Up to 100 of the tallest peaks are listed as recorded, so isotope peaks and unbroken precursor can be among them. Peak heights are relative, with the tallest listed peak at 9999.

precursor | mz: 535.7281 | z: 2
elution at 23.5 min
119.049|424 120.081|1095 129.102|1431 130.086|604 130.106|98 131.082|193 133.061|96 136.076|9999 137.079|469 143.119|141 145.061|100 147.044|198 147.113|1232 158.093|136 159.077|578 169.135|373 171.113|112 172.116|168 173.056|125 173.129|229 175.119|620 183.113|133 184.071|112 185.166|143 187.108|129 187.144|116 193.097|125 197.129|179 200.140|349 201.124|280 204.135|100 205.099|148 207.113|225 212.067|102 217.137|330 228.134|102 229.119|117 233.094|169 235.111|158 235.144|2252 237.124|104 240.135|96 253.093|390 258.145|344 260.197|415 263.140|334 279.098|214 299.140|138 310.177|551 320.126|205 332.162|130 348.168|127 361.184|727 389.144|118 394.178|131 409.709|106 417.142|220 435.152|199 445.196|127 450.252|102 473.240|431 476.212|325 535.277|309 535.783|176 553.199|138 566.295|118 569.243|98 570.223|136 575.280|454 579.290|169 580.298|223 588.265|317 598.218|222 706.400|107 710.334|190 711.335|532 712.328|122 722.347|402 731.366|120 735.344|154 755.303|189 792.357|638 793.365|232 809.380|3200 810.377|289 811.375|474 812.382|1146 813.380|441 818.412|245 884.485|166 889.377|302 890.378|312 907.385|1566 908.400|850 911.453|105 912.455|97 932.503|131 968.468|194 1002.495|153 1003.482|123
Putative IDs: {"YN[Deamidated]GFDYYK": 0.99}
Mods: deamidation on N2
Calculated monoisotopic mass: 1069.4393 Da
Residues the ladder does not order: G3-F4
Fragment matches:
m/z 120.081: immonium F
m/z 129.102: y1-H2O
m/z 130.086: y1-NH3
m/z 130.106: y1-H2O isotope
m/z 136.076: immonium Y
m/z 137.079: immonium Y isotope
m/z 145.061: int. N[Deamidated]G-CO
m/z 147.113: y1
m/z 173.056: int. N[Deamidated]G
m/z 205.099: int. GF
m/z 279.098: b2
m/z 310.177: y2
m/z 320.126: int. N[Deamidated]GF
m/z 435.152: int. N[Deamidated]GFD
m/z 445.196: y7-H2O 2+
m/z 473.240: y3
m/z 570.223: a5
m/z 588.265: y4
m/z 598.218: b5
m/z 792.357: y6
m/z 793.365: y6 isotope
m/z 889.377: y7-H2O
m/z 890.378: y7-H2O isotope
m/z 907.385: y7

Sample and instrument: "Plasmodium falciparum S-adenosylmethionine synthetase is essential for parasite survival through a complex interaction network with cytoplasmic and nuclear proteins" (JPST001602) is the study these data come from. Recorded for this sample: organism: Plasmodium falciparum; strain: NF54; extract: streptavidin pull-down of biotinylated proteins; method: nanoLC-MS/MS Orbitrap Exploris 480 DDA positive mode. Protease used: trypsin. Tandem mass spectra were obtained by HCD.